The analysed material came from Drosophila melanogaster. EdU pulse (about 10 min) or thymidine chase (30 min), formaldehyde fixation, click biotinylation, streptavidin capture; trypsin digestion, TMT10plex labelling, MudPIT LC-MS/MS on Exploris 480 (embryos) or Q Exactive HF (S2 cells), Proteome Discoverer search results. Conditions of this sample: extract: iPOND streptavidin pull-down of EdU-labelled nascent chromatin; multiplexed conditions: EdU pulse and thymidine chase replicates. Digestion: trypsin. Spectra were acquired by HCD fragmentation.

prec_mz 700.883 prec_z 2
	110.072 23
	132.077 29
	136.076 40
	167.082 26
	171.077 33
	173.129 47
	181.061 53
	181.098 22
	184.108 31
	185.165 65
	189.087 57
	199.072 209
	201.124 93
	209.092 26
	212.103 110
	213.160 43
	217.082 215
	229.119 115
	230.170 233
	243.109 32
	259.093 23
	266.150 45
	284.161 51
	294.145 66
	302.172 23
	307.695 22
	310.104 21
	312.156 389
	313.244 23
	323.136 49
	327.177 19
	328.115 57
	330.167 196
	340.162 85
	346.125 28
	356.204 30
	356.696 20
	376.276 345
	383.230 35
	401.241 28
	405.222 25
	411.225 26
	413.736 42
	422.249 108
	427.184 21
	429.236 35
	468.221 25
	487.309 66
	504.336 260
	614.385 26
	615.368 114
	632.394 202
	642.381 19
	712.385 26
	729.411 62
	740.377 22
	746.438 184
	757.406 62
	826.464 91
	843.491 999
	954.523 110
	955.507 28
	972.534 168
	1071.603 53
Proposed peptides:
- ESIVEPNQQK[TMT6plex] 99%
Elemental formula: C57[13C]4H102N15[15N]O21
Monoisotopic mass: 1399.7510 Da
Bonds covered: 8 of 9
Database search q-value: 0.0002
Order not fixed by the main ion series: E1-S2
Peak identities: 173.129 internal SI-CO, 184.108 internal PN-CO, 185.165 internal IV-CO, 189.087 a2, 199.072 b2-H2O, 201.124 internal SI, 212.103 internal PN, 213.160 internal IV, 217.082 b2, 229.119 internal VE, 230.170 cleaved tag, 243.109 internal NQ, 302.172 a3, 312.156 b3-H2O, 330.167 b3, 340.162 internal PNQ, 376.276 y1, 401.241 a4, 411.225 b4-H2O, 413.736 y5-NH3++, 422.249 y5++, 429.236 b4, 468.221 internal PNQQ, 487.309 y2-NH3, 504.336 y2, 614.385 y3-H2O, 615.368 y3-NH3, 632.394 y3, 729.411 y4-NH3, 746.438 y4, 826.464 y5-NH3, 843.491 y5, 954.523 y6-H2O, 955.507 y6-NH3, 972.534 y6, 1071.603 y7